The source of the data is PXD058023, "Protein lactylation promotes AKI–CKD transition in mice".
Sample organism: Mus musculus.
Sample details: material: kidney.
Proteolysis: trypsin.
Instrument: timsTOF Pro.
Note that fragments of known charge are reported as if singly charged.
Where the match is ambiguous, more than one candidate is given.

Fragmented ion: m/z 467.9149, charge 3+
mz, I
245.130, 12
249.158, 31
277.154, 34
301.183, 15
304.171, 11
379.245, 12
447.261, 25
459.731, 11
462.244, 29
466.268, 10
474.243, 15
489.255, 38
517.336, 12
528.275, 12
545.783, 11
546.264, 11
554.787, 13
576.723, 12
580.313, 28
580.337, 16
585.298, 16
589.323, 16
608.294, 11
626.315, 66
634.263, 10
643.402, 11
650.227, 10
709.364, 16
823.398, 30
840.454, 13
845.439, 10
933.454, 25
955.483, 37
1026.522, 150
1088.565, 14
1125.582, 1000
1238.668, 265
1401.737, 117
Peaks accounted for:
ion	m/z
y3++	245.13
a2	249.16
b2	277.15
b4	447.26
parent-NH3+++	462.24
y3	489.26
y8-NH3++	554.79
y4	626.32
y5	840.45
y6	955.48
y7	1026.52
y8	1125.58
y9	1238.67
parent	1401.74
Matches: {"YLVADK[+86.0368]HWQR": "fairly high"}
Formula: C65H96N18O17
Calculated mass: 1400.7201 Da
Error: +2.0 ppm
Matched intensity: 84%
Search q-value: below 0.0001
Protein: Lysosomal Pro-X carboxypeptidase (Prcp, Q7TMR0)
Residues: 70-79